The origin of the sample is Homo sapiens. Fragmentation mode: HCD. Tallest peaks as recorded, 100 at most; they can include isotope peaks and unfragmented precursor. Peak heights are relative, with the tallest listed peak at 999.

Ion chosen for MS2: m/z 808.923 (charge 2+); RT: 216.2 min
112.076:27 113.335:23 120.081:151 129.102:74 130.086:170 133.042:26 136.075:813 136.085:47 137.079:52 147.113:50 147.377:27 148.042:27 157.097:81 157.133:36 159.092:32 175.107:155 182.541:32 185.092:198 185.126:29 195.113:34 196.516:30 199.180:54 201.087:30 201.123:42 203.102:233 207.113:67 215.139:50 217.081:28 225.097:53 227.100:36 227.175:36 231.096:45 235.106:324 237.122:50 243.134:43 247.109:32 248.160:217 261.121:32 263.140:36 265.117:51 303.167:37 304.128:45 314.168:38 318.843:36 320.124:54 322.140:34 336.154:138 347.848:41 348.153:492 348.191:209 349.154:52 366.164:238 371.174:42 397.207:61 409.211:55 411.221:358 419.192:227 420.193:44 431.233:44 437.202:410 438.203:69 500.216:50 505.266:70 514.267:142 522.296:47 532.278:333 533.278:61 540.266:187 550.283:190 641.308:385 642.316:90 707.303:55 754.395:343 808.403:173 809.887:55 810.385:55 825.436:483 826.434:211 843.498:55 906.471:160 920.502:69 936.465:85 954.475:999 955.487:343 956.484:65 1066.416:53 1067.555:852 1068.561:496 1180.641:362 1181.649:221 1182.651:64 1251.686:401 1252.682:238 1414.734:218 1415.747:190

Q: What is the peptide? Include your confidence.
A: TTYALIEAITEYTK (99%)

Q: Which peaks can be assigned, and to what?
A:
y8: 954.48
y9: 1067.56
immonium Y: 136.08
y9+i: 1068.56
b3-H2O: 348.15
y7: 825.44
b4: 437.20
y11: 1251.69
y5: 641.31
y10: 1180.64
y3: 411.22
y8+i: 955.49
y6: 754.40
b5-H2O: 532.28
YA internal: 235.11
y11+i: 1252.68
b3: 366.16
b2: 203.10
b4-H2O: 419.19
y10+i: 1181.65
y12: 1414.73
y2: 248.16
y7+i: 826.43
YAL internal: 348.19
b2-H2O: 185.09
b5: 550.28
y12+i: 1415.75
y4: 540.27
y1-NH3: 130.09
a2: 175.11
TYA internal: 336.15
y5+i: 642.32
y8-H2O: 936.47
y1-H2O: 129.10
b4+i: 438.20
YA-CO internal: 207.11
y8+2i: 956.48
y10+2i: 1182.65
b5-H2O+i: 533.28
LI-CO internal: 199.18
immonium Y+i: 137.08
b3-H2O+i: 349.15
TY internal: 265.12
TY-CO internal: 237.12
y1: 147.11
IT internal: 215.14
TE internal: 231.10
b4-H2O+i: 420.19
IE internal: 243.13
IEA internal: 314.17
LI internal: 227.18
AL-CO internal: 157.13
TY-H2O internal: 247.11
EA internal: 201.09
AL internal: 185.13